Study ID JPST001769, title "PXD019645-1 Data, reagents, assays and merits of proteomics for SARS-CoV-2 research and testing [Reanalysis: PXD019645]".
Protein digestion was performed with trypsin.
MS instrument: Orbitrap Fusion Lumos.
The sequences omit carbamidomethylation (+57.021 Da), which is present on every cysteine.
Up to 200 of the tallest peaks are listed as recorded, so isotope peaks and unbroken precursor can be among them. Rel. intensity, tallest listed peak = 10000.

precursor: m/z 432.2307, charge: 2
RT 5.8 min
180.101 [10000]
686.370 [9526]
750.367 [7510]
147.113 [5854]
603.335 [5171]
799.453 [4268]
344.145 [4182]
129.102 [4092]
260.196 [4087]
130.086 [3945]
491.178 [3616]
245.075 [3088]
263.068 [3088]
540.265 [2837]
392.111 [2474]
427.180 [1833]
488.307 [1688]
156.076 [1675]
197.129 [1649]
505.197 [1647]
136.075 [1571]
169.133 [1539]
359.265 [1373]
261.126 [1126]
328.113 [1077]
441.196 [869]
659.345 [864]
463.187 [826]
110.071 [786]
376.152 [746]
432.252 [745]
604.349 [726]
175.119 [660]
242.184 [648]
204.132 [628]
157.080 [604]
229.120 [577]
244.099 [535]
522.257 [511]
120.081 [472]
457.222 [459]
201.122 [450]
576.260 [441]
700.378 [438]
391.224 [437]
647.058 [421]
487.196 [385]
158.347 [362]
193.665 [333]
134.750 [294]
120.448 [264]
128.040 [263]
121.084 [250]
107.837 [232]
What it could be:
1. LM(ox)DEVIK | firm
Elemental formula: C37H66N8O13S; Calculated mass: 862.4470 Da; Explained intensity: 61%; Bond coverage: 6 of 6; Observed mass: 862.447 Da
Annotated peaks: 129.102 y1-H2O, 130.086 y1-NH3, 147.113 y1, 197.129 b2-CH4SO, 242.184 y2-H2O, 260.196 y2, 261.126 b2, 344.145 int(DEV), 359.265 y3, 376.152 b3, 392.111 int(M(ox)DE), 441.196 b4-CH4SO, 488.307 y4, 491.178 int(M(ox)DEV), 505.197 b4, 540.265 b5-CH4SO, 603.335 y5, 686.370 y6-CH4SO, 750.367 y6